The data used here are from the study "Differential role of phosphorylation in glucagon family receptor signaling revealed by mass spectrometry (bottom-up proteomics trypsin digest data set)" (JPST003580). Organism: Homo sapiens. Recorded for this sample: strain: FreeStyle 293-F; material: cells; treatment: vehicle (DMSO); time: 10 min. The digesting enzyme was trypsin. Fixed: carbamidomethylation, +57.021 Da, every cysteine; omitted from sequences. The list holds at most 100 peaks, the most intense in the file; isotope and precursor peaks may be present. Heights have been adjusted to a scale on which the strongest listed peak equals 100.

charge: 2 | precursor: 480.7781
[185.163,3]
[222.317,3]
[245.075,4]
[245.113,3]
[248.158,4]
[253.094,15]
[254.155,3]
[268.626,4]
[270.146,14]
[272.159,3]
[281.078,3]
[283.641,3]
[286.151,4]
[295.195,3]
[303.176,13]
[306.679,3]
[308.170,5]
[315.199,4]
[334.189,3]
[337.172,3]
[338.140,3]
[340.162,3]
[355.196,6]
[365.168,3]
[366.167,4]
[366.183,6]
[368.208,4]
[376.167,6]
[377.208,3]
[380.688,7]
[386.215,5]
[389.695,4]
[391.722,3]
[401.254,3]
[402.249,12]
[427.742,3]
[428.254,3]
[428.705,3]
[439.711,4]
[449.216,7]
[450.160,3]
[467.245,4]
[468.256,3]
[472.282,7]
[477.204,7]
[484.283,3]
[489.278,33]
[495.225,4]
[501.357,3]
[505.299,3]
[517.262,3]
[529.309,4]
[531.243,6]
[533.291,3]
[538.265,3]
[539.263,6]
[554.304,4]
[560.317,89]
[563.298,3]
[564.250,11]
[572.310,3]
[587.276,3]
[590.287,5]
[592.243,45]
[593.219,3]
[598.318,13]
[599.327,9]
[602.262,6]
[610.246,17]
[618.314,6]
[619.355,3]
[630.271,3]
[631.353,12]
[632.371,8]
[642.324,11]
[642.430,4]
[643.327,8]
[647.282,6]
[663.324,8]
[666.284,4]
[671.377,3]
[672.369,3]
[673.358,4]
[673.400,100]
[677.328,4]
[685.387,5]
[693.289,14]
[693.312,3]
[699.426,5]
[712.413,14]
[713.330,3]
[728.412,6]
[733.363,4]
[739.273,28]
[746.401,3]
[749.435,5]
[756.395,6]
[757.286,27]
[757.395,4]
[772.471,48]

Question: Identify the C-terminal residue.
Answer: R, that is, arginine.

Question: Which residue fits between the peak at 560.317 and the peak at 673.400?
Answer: The peaks are 113.083 apart, matching leucine or isoleucine (L/I) with residue mass 113.084.

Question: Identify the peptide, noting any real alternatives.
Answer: STVLASVQR - confident

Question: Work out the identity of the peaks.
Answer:
270.146	b3-H2O+
286.151	y2-NH3+
303.176	y2+
402.249	y3+
428.254	y8-H2O++
472.282	b5+
489.278	y4+
560.317	y5+
673.400	y6+
772.471	y7+

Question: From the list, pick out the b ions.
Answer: b5.

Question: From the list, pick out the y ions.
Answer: y2, y3, y4, y5, y6 and y7.